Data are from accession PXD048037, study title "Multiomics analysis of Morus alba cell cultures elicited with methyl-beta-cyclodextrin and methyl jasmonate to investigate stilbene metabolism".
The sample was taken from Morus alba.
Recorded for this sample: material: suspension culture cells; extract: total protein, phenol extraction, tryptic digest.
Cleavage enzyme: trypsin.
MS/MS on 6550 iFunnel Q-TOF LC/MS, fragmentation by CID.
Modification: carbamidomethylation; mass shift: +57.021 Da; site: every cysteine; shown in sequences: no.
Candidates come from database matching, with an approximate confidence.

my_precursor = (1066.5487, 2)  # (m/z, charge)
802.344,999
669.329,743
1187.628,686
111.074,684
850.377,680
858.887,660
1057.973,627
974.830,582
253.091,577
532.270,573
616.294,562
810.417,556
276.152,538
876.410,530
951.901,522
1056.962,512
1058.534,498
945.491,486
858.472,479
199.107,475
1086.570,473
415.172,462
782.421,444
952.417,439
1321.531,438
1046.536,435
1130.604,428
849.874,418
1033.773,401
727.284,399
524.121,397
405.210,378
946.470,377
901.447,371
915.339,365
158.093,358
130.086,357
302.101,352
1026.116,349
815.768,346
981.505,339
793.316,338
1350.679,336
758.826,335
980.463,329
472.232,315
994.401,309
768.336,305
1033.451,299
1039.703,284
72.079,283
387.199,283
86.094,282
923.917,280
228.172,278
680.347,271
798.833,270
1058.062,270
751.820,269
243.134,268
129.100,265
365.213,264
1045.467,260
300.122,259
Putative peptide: VAPTYHLYTPSEVEAVISR
Certainty: fairly high, 90%
Mods: none | Backbone bonds with an ion: 6 of 18 | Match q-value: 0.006 | Source protein: Proteasome subunit alpha type (L484_024735, W9RD00) | Position in protein: 228-246 | Observed mass: 2131.083 Da | Order not fixed by the main ion series: V1-A2, P3-Y5, P10-R19
What each peak is: imm V = 72.079 | imm L/I = 86.094 | y1-NH3 = 158.093 | b5 = 532.270 | b6 = 669.329 | b7 = 782.421 | b8 = 945.491 | y17++ = 981.505 | b9 = 1046.536 | precursor-NH3++ = 1058.062 | y10 = 1086.570 | y11 = 1187.628 | y12 = 1350.679